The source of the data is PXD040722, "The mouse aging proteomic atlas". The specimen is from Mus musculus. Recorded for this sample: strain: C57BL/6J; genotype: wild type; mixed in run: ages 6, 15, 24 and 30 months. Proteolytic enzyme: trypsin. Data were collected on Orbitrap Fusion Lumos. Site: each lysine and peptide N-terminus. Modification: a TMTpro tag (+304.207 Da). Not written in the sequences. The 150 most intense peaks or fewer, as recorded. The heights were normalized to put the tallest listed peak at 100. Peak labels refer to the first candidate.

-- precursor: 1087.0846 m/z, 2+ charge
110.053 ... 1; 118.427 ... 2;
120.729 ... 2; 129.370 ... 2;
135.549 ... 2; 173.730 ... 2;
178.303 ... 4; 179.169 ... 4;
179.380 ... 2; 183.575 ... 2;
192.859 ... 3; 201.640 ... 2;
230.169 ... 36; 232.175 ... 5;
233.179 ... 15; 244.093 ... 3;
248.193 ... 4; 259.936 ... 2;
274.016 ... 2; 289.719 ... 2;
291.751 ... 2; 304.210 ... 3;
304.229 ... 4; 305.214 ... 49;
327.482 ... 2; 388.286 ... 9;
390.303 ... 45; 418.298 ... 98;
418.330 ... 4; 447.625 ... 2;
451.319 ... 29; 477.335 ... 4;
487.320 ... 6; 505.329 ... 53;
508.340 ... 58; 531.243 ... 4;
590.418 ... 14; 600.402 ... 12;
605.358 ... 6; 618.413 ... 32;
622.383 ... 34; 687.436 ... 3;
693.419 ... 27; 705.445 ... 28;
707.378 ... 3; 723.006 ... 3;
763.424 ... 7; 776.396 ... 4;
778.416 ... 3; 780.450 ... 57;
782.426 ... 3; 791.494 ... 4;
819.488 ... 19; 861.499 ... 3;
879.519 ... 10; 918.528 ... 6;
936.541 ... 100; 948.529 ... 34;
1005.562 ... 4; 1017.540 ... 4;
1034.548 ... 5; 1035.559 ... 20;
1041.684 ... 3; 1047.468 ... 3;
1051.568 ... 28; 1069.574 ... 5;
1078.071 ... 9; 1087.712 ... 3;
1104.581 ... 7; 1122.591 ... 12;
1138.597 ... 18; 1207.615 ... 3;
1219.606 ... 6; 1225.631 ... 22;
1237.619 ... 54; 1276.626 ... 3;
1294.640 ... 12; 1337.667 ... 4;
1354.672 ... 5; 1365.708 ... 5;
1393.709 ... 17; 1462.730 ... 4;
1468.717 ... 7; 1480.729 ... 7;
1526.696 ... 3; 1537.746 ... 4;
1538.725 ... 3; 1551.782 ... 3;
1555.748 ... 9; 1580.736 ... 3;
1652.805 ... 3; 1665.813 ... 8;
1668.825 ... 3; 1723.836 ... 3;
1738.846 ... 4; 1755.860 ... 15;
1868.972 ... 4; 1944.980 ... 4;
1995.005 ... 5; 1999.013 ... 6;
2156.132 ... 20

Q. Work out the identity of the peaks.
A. 451.319: y1 +K, 508.340: y2 +G, 622.383: y3 +N, 693.419: y4 +A, 780.450: y5 +S, 879.519: y6 +V, 936.541: y7 +G, 1051.568: y8 +N[Deamidated], 1138.597: y9 +S, 1225.631: y10 +S, 1354.672: y11 +E, 1468.717: y12 +N, 1555.748: y13 +S, 1668.825: y14 +L, 1755.860: y15 +S, 418.298: b1 +I, 505.329: b2 +S, 618.413: b3 +L, 705.445: b4 +S, 819.488: b5 +N, 948.529: b6 +E, 1035.559: b7 +S, 1122.591: b8 +S, 1237.619: b9 +N[Deamidated], 1294.640: b10 +G, 1393.709: b11 +V, 1480.729: b12 +S, 1551.782: b13 +A, 1665.813: b14 +N, 605.358: y3-NH3, 763.424: y5-NH3, 918.528: y7-H2O, 1034.548: y8-NH3, 1207.615: y10-H2O, 1537.746: y13-H2O, 1538.725: y13-NH3, 1738.846: y15-NH3, 487.320: b2-H2O, 600.402: b3-H2O, 687.436: b4-H2O, 1104.581: b8-H2O, 1219.606: b9-H2O, 1276.626: b10-H2O, 1462.730: b12-H2O, 390.303: a1, 477.335: a2, 590.418: a3, 791.494: a5, 1365.708: a11, 1078.071: parent-H2O++, 244.093: internal-NE, 305.214: cleaved tag

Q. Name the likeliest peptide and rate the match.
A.
* ISLSNESSN[Deamidated]GVSANGK, probability 0.99